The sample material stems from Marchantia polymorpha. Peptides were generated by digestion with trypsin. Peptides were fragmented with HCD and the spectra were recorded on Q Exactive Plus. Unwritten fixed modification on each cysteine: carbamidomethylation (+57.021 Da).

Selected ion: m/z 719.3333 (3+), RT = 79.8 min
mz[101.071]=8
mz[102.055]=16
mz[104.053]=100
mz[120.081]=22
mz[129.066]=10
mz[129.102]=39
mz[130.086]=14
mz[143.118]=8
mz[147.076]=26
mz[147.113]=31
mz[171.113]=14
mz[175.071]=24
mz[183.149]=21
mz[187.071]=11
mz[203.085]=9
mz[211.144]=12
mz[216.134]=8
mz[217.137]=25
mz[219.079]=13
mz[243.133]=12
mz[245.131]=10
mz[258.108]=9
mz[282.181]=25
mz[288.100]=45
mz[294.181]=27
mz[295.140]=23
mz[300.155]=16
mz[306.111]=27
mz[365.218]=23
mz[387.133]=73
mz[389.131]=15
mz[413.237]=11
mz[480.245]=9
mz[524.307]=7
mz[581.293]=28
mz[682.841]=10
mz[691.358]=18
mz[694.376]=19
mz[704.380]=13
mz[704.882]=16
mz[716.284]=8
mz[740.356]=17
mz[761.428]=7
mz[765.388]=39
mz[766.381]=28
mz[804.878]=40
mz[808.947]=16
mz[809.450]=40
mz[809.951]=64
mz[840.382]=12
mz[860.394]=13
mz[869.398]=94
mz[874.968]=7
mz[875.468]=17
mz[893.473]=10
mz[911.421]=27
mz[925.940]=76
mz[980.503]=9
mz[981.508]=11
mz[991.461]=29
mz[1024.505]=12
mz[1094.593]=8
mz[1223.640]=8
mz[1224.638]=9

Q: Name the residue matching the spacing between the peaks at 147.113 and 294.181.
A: Gap 147.068: phenylalanine (F), residue mass 147.068.

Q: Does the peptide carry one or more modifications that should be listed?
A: The answer is no.

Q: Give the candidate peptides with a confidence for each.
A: SSMLEEDRADEQAITDAFK (confidence 99%)

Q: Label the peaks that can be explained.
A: 101.071 = immonium Q; 102.055 = immonium E; 104.053 = immonium M; 120.081 = immonium F; 129.102 = y1-H2O; 130.086 = y1-NH3; 147.076 = a2; 147.113 = y1; 175.071 = b2; 187.071 = internal AD; 217.137 = internal ML-CO; 219.079 = internal SM; 243.133 = internal LE; 245.131 = internal ML; 258.108 = internal EQ; 288.100 = b3-H2O; 294.181 = y2; 306.111 = b3; 365.218 = y3; 480.245 = y4; 581.293 = y5; 682.841 = y12++; 694.376 = y6; 740.356 = y13++; 804.878 = y14++; 860.394 = y15-H2O++; 869.398 = y15++; 875.468 = y8-H2O; 893.473 = y8; 925.940 = y16++; 991.461 = y17++

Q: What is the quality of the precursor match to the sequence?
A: The m/z should be 719.3319 in theory, so the error is +1.9 ppm.

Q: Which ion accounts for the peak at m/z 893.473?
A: m/z 893.473 is y8: the last 8 residues (QAITDAFK), charge 1+.

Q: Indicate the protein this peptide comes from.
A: AIG1-type G domain-containing protein (AXG93_3559s1010, A0A176WN24), residues 413 to 431; number of other genes with the same peptide: 1.

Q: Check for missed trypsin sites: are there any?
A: Missed sites: 1, after R8.